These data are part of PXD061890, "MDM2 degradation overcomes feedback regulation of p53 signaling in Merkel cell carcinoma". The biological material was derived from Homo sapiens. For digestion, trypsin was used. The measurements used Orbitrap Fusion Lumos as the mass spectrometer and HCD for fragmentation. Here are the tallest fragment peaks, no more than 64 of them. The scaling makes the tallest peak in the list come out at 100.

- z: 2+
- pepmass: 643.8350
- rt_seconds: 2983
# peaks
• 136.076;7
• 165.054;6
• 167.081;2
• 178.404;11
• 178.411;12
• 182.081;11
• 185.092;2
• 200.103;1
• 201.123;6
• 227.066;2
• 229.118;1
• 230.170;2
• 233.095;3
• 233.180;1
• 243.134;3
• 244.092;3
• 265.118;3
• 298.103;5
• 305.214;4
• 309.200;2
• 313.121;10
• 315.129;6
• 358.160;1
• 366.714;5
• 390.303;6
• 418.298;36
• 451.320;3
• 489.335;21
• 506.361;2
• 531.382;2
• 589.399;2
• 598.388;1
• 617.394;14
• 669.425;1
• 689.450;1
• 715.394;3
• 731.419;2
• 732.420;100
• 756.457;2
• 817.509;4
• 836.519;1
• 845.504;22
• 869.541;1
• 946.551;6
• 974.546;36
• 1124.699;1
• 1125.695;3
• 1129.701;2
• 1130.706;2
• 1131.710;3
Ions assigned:
m/z 182.081: y1 +Y
m/z 313.121: y2 +M
m/z 418.298: b1 +[+304.2071]-I
m/z 489.335: b2 +A
m/z 617.394: b3 +Q
m/z 732.420: b4 +D
m/z 845.504: b5 +L
m/z 974.546: b6 +E
m/z 715.394: b4-17
m/z 390.303: a1
m/z 589.399: a3
m/z 817.509: a5
m/z 946.551: a6
m/z 200.103: internal-AQ
m/z 201.123: internal-DL-28
m/z 229.118: internal-DL
m/z 243.134: internal-LE
m/z 244.092: internal-QD
m/z 315.129: internal-AQD
m/z 358.160: internal-DLE
m/z 136.076: immonium Y
m/z 305.214: whole tag
Best hit: [+304.2071]-IAQDLEMY 0.99
PTMs: a TMTpro tag on the N-terminus; Formula: C51[13C]7H92N10[15N]2O18S; Calculated monoisotopic mass: 1285.6549 Da; Intensity explained: 79%; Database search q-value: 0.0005; Observed mass: 1285.655 Da; Termini: one end was not made by the enzyme; Residues whose order the peaks leave open: none